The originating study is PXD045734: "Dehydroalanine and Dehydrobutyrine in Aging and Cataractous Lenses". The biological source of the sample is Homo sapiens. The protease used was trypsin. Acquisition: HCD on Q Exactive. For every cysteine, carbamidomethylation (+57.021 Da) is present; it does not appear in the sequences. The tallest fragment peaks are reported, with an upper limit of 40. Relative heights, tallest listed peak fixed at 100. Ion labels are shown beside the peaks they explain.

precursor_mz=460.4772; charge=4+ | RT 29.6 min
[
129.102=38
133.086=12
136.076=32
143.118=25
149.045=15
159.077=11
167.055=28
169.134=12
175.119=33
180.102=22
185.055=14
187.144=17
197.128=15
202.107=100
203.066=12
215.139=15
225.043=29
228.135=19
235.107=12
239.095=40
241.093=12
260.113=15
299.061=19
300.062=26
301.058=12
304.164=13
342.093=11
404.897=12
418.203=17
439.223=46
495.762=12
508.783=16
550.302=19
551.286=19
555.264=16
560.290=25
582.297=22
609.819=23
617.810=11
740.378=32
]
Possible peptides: not identified
Precursor neutral mass: 1837.880 Da